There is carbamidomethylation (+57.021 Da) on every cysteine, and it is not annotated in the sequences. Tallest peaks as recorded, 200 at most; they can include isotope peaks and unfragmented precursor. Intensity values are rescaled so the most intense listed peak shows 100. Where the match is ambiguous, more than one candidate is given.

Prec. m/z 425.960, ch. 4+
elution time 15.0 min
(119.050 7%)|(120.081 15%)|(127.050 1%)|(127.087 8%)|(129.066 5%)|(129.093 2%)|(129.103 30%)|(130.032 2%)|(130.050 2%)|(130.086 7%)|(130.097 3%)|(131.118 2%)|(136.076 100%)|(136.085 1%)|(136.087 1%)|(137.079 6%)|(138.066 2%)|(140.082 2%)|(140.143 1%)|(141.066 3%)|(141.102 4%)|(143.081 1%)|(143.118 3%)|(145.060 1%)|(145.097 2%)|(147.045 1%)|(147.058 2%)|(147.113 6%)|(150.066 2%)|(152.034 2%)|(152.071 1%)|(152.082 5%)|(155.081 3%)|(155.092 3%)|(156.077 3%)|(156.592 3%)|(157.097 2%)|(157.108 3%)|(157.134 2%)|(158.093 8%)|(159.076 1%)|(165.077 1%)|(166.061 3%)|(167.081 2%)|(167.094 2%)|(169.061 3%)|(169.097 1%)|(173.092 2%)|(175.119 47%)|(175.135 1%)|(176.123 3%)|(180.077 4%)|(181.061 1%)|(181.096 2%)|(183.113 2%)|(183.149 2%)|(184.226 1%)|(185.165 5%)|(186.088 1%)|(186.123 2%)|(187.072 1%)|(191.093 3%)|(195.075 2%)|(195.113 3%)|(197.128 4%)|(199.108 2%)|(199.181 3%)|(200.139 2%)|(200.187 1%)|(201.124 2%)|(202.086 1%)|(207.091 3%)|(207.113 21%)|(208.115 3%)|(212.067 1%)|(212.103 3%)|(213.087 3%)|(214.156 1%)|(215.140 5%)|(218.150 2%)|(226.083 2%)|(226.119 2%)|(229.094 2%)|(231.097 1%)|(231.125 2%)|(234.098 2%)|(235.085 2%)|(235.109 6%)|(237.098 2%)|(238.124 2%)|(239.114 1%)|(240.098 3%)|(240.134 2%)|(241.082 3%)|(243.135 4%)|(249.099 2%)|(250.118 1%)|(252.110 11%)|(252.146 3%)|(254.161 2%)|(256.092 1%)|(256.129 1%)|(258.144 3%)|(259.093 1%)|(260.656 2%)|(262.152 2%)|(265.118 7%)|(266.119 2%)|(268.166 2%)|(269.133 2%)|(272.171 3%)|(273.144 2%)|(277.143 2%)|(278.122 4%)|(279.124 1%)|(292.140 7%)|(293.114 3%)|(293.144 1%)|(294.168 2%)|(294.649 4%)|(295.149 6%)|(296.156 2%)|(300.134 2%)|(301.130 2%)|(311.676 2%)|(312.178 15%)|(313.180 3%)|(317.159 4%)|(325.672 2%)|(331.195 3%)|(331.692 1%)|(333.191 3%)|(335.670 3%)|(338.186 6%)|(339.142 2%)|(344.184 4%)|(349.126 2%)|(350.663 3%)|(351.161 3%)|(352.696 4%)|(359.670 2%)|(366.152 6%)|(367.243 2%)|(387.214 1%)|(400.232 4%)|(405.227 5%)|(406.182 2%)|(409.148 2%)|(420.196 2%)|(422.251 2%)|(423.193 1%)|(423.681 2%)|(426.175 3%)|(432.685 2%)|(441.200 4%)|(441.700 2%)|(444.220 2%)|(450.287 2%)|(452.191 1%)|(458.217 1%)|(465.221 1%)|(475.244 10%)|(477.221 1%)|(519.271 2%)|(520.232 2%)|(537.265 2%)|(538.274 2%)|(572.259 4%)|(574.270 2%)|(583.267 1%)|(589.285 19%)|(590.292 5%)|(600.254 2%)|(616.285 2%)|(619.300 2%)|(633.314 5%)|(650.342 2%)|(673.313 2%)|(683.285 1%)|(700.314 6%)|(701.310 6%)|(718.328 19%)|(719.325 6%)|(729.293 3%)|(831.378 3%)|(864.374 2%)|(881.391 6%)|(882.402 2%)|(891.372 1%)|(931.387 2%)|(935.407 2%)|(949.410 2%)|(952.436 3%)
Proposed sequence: LK(carb)HNNVAYENYHR
Conf.: 0.75
Close rivals: (carb)-LKHNNVAYENYHR (0.15)
Same sequence; the site is what is uncertain.
Precursor neutral mass: 1699.811 Da
Annotated peaks for the first candidate: 136.08 imm(Y), 137.08 imm(Y) isotope, 156.59 y2^2+, 157.11 y1-18, 158.09 y1-17, 175.12 y1, 176.12 y1 isotope, 207.11 int(AY-28), 208.12 int(AY-28) isotope, 229.09 int(NN), 235.11 int(AY), 238.12 y3^2+, 252.11 int(HN), 265.12 int(YE-28), 266.12 int(YE-28) isotope, 268.17 b2-17, 293.11 int(YE), 294.17 y2-18, 295.15 y4^2+, 301.13 int(YH), 312.18 y2, 313.18 y2 isotope, 317.16 b5-17^2+, 325.67 b5^2+, 350.66 y5-18^2+, 351.16 y5-18^2+ isotope, 359.67 y5^2+, 366.15 int(HNN), 405.23 b3-17, 422.25 b3, 432.69 y6-17^2+, 441.20 y6^2+, 441.70 y6^2+ isotope, 458.22 y3-17, 465.22 int(HNNV), 475.24 y3, 519.27 b4-17, 572.26 y4-17, 574.27 y9-18^2+, 589.29 y4, 590.29 y4 isotope, 633.31 b5-17, 650.34 b5, 700.31 y5-18, 718.33 y5, 719.33 y5 isotope, 881.39 y6, 882.40 y6 isotope, 935.41 y7-17, 952.44 y7

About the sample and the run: Digestion protease: trypsin. Fragmentation was done with HCD.